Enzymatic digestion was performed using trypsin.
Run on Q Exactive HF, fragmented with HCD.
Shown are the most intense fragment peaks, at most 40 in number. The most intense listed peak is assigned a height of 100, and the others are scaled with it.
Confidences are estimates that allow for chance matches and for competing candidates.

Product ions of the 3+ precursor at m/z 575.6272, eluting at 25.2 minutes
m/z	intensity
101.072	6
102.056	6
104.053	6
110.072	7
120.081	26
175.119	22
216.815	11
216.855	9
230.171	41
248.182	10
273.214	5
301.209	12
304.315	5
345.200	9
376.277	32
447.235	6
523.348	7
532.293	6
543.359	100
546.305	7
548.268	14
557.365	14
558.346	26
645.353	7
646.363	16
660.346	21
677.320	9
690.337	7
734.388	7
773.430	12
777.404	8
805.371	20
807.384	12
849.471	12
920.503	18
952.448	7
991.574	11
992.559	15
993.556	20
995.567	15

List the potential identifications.
(+229.16)-SAC(+57.02)EQFIQQQTR
ID confidence: firm, 98%

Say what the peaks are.
- y1, 175.119
- y4, 532.293
- y5, 660.346
- y6, 773.430
- y7, 920.503
- b3, 548.268
- b4, 677.320
- b5, 805.371
- b6, 952.448
- Q immonium, 101.072
- E immonium, 102.056
- F immonium, 120.081
- cleaved tag, 230.171

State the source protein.
Conserved oligomeric Golgi complex subunit 3 (Cog3, A0ABK0LEZ8), residues 761 to 772 (shared; other genes: 1).

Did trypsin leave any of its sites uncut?
No missed cleavages.

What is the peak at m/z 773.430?
m/z 773.430 corresponds to y6, i.e. the last 6 residues (IQQQTR), charge 1+.

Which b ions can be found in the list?
b3, b4, b5 and b6.